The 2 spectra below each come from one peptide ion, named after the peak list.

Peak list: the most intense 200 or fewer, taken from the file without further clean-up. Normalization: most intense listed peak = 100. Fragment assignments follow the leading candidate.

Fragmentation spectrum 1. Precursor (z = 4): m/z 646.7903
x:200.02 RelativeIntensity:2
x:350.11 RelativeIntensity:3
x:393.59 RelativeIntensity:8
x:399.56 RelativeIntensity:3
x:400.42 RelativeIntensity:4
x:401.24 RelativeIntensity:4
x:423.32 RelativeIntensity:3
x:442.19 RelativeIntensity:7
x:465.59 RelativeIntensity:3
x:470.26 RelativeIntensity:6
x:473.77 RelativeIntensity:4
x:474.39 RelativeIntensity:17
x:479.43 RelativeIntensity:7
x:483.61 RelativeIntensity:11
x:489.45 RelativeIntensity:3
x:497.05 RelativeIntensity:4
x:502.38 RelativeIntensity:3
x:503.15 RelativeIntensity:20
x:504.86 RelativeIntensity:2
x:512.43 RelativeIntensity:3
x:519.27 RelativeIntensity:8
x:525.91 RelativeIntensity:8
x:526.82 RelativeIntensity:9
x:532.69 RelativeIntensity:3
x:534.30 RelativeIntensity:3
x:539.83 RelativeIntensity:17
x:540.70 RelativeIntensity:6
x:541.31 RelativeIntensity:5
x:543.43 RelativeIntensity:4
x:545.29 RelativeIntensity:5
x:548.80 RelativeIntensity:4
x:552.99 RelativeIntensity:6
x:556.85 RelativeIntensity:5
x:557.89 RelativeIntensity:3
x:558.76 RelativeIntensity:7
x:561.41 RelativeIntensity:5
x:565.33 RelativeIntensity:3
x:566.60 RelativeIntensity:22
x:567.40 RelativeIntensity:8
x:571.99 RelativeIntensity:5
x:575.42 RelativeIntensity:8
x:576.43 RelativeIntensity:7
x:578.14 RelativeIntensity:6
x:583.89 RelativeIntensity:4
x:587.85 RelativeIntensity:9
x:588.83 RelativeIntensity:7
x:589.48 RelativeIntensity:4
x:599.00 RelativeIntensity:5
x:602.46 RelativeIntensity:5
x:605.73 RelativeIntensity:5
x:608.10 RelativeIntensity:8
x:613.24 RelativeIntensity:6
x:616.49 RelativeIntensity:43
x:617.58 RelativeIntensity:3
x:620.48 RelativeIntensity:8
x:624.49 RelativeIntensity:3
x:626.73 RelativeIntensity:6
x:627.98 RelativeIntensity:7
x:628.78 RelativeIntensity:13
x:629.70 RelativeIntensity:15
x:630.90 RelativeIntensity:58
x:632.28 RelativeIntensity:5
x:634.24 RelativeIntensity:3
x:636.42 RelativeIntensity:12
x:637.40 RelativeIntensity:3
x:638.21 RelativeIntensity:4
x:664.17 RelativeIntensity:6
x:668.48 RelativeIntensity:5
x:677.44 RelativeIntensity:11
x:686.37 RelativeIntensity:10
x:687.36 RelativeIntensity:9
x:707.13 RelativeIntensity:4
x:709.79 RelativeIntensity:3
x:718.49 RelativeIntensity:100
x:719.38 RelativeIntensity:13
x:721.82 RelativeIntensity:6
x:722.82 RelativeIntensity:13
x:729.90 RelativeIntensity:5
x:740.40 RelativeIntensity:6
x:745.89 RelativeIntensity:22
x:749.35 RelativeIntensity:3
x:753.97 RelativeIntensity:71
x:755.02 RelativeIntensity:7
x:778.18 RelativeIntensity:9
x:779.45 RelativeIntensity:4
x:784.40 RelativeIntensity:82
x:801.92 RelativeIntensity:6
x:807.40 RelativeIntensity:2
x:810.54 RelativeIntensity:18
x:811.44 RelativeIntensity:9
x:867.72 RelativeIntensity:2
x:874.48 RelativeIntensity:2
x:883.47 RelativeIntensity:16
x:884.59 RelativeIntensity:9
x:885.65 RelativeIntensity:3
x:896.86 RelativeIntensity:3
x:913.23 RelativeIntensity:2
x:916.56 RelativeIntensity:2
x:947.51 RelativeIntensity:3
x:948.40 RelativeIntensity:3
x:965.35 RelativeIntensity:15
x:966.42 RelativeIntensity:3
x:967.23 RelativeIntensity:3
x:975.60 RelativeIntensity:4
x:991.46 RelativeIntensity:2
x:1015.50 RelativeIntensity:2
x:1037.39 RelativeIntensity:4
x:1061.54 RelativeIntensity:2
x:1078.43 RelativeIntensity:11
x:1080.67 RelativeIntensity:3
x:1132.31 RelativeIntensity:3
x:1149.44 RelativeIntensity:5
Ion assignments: y4 512.43 | y7 883.47 | y9^2+ 587.85 | y10^2+ 616.49 | y12^2+ 718.49 | y13^2+ 753.97 | y13^3+ 503.15 | y14^2+ 810.54 | y20^3+ 745.89 | y21^3+ 784.40 | b3 350.11 | b6 634.24 | b7 749.35 | b9 965.35 | b9^2+ 483.61 | b10 1078.43 | b10^2+ 539.83 | b11 1149.44 | b11^2+ 575.42 | b13^2+ 677.44 | y7 isotope 884.59 | b9 isotope 966.42
Peptide matches:
* SM[Oxidation]DGARDSEIAM[Oxidation]GGYQPHHLSHR | 99%

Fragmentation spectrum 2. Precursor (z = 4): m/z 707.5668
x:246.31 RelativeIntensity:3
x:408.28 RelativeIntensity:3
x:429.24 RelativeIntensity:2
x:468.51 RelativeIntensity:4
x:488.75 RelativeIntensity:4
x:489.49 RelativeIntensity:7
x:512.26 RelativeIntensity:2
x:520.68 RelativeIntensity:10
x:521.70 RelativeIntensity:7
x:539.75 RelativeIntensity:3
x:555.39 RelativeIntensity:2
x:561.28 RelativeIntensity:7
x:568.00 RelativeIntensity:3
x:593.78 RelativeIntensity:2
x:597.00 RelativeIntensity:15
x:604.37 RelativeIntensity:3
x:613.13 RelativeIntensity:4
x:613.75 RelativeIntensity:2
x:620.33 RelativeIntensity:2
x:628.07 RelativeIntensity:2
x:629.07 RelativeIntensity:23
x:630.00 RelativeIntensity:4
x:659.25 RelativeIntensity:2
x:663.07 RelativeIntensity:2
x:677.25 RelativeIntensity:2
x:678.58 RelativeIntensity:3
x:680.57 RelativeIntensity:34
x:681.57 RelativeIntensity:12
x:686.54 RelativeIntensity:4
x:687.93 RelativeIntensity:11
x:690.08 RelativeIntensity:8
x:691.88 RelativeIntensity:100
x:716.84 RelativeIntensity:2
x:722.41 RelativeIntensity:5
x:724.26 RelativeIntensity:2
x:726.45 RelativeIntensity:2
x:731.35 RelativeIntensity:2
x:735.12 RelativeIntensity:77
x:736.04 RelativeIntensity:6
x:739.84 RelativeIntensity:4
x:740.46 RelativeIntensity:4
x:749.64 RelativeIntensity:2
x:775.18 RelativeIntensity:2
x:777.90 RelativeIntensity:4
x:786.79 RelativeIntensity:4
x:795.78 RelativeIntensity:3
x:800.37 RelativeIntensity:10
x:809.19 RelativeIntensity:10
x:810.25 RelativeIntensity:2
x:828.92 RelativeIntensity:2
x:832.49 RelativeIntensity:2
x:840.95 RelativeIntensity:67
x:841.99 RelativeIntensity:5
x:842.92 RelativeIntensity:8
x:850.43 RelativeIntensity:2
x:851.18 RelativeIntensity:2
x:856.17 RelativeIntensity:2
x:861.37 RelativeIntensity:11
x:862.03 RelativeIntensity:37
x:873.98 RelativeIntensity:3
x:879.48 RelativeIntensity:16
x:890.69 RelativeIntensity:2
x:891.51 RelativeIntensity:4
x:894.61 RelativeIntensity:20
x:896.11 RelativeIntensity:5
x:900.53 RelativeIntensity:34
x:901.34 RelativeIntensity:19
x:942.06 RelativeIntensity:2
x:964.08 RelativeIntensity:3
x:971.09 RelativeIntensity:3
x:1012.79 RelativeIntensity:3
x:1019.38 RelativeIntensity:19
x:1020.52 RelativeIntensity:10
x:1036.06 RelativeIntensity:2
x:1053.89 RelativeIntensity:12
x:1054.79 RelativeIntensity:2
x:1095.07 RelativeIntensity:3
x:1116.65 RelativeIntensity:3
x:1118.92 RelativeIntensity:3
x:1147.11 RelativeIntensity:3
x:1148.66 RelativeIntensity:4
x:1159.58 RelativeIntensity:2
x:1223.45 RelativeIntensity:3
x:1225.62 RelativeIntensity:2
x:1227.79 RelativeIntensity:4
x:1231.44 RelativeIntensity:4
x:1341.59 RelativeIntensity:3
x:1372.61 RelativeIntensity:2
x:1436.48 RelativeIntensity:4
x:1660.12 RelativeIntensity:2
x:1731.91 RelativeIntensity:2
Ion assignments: y2 246.31 | y8^2+ 520.68 | y10^2+ 629.07 | y11^2+ 686.54 | y12^2+ 735.12 | y14^2+ 840.95 | y18^2+ 1053.89 | y20^3+ 800.37 | y23^3+ 900.53 | b6 722.41 | b9 1019.38 | b12^2+ 680.57 | b16^2+ 894.61 | b16^3+ 597.00 | b22^3+ 861.37 | b23-17^3+ or b23-18^3+ 879.48 | b9 isotope 1020.52
Peptide matches:
* KDGEYEPAEKPDPDTDYM[Oxidation]RAQEAR | 99%

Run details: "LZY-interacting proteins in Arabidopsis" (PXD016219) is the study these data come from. Sample source (organism): Arabidopsis thaliana. The study seeks proteins that interact with LAZY1-LIKE (LZY) proteins, which control the gravitropic set point angle of Arabidopsis roots. GFP-tagged LZY2 and LZY3, or GFP alone as a control, were immunoprecipitated from transgenic seedlings and the co-purified proteins were identified by LC-MS/MS. Experimental condition: material: whole seedlings; time: 2 weeks old; extract: anti-GFP immunoprecipitate. Proteolysis was carried out with trypsin. Instrument: LTQ Orbitrap. The fragment scans are low resolution (about ±0.5 m/z).